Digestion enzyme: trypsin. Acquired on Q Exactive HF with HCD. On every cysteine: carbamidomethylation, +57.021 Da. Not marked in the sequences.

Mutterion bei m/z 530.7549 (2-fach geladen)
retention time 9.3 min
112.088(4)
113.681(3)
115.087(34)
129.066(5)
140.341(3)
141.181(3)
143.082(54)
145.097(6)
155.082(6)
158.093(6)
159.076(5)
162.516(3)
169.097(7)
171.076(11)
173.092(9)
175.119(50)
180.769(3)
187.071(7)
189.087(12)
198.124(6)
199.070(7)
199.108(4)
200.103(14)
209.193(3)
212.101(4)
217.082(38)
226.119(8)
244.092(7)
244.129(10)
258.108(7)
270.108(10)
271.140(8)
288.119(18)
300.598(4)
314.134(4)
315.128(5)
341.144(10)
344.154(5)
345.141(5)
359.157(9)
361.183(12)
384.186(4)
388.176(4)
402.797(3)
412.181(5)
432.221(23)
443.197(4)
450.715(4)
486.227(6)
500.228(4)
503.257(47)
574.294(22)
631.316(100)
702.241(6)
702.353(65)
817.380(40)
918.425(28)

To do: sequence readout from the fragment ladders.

The 2+ precursor at m/z 530.7549 corresponds to a neutral mass of 1059.495 Da.

Here is the y series, read from the C-terminus and starting from water plus a proton (19.018):
y1 175.119: +156.101 = R
y 361.183: +186.064 = perhaps W, or A + D, or E + G (order unknown)
y 432.221: +71.038 = A
y 503.257: +71.036 = A
y 574.294: +71.037 = A
y 631.316: +57.022 = G
y 702.353: +71.037 = A
y 817.380: +115.027 = D
y 918.425: +101.045 = T
How far from the last y ion to MH+? 142.08 = possibly A + A

The b series is read from the N-terminus and starts from a proton (1.007):
b2 143.082: +142.075 = possibly A + A
b3 244.129: +101.047 = T
b4 359.157: +115.028 = D

Putting the steps together: <gap 142.075>TDAGAAA<gap 186.064>R. This is not a full sequence.

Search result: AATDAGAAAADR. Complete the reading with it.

AA accounts for the 142.075 gap (calc. 142.074).
AD accounts for the 186.064 gap (calc. 186.064).
Whole peptide: calculated 1059.495 Da, measured 1059.495.

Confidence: high
Marked peaks: {"631.316": "y7", "702.353": "y8", "143.082": "b2", "175.119": "y1", "503.257": "y5", "817.380": "y9", "217.082": "int(TD)", "115.087": "a2", "918.425": "y10", "432.221": "y4", "574.294": "y6", "288.119": "int(ATD)", "200.103": "int(AGA)", "189.087": "int(TD-28)", "361.183": "y3", "270.108": "int(ATD-18)", "341.144": "b4-18", "244.129": "b3", "173.092": "int(AT)", "359.157": "b4", "271.140": "int(AGAA)", "226.119": "b3-18", "258.108": "int(AAD)", "187.071": "int(DA)", "199.070": "int(TD-18)", "244.092": "int(DAG)", "145.097": "int(AT-28)", "486.227": "y5-17", "155.082": "int(AT-18)", "158.093": "y1-17", "315.128": "int(DAGA)", "412.181": "b5-18", "345.141": "int(TDAG)", "159.076": "int(DA-28)", "129.066": "int(AG)", "344.154": "y3-17", "112.088": "immonium R-17", "450.715": "y10-18(2+)"}